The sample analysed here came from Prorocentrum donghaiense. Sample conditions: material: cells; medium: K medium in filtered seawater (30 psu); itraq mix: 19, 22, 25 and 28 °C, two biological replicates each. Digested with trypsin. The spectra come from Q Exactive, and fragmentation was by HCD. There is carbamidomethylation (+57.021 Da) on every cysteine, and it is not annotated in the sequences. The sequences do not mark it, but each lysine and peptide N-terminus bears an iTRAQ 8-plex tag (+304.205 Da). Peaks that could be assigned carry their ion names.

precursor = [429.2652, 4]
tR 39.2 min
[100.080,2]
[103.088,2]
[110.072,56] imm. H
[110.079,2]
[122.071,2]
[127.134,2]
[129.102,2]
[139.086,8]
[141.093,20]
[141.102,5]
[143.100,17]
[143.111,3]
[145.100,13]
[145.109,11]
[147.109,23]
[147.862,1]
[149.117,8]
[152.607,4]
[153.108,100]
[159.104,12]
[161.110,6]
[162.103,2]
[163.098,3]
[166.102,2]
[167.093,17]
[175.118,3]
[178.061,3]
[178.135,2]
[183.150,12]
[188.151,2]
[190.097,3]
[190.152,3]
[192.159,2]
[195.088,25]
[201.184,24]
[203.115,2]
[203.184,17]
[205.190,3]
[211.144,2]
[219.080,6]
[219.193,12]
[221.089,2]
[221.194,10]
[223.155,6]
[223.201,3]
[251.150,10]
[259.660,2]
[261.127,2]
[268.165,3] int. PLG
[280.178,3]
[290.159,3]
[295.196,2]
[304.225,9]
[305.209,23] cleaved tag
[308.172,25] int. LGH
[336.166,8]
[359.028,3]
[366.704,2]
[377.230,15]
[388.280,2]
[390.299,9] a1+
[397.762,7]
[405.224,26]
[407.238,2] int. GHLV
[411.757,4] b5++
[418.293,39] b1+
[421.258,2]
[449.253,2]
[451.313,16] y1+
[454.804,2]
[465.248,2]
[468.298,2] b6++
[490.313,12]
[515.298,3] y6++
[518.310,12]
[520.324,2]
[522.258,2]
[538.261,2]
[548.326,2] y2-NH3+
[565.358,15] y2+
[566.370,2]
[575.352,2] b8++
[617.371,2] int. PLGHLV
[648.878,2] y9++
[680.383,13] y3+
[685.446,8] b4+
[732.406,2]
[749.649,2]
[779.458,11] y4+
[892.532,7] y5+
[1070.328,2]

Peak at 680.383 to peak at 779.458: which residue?
A gap of 99.075 fits valine (V), residue mass 99.068.

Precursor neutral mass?
First m/z − 1.00728, then × 4: 1713.032 Da.

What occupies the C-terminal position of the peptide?
The residue is lysine (K).

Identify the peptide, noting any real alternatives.
LPLGHLVDNK
Match confidence: confident, 99%

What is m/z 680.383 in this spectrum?
At m/z 680.383 the ion is y3+, which denotes the last 3 residues (DNK), charge 1+.